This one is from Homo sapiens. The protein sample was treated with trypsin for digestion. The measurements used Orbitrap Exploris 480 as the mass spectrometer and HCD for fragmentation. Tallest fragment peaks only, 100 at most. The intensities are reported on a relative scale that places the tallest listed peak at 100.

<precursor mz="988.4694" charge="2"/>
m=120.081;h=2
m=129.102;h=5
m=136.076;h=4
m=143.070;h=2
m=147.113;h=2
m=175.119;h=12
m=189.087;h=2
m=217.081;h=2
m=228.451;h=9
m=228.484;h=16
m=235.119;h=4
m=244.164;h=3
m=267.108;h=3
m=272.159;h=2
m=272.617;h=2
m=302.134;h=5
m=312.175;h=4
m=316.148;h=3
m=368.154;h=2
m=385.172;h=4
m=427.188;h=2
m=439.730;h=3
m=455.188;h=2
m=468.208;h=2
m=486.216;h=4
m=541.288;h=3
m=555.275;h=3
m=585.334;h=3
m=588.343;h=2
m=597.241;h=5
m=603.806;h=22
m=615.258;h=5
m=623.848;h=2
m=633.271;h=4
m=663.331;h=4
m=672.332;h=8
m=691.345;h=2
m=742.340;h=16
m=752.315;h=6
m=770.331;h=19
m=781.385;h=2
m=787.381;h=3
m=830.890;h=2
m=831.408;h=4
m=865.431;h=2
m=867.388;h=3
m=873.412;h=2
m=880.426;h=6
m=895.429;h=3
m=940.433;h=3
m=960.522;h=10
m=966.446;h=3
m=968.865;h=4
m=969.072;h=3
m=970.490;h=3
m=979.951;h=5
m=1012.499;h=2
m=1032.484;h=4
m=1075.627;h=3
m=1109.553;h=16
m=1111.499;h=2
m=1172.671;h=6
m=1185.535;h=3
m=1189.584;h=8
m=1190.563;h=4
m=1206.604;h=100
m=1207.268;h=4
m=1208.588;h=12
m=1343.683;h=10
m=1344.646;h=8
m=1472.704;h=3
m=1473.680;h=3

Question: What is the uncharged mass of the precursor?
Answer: With 1.00728 as the proton mass, (m/z − 1.00728) × 2 = 1974.924 Da.

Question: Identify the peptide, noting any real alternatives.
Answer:
- TDVSTEHPPFYYNIHR	0.99

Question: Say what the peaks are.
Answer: 120.081 = Imm-F, 136.076 = Imm-Y, 175.119 = y1, 189.087 = a2, 217.081 = b2, 235.119 = internal-HP, 267.108 = internal-EH, 302.134 = internal-DVS, 312.175 = y2, 316.148 = b3, 368.154 = internal-TEH, 385.172 = b4-18, 455.188 = internal-STEH, 486.216 = b5-18, 555.275 = y8^2, 603.806 = y9^2, 615.258 = b6-18, 633.271 = b6, 672.332 = y10^2, 742.340 = a7, 752.315 = b7-18, 770.331 = b7, 787.381 = y12^2, 830.890 = y13^2, 865.431 = y6, 867.388 = b8, 880.426 = y14^2, 979.951 = p-17^2, 1012.499 = y7, 1109.553 = y8, 1111.499 = b10, 1189.584 = y9-17, 1206.604 = y9, 1343.683 = y10, 1472.704 = y11

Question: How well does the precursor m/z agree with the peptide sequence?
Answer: The error is +0.9 ppm relative to the theoretical m/z of 988.4685.

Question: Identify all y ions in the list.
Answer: y1, y2, y6, y7, y8, y9, y10, y11, y12, y13 and y14.

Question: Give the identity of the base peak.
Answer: m/z 1206.604 is due to y9, that is, the last 9 residues (PPFYYNIHR), charge 1+.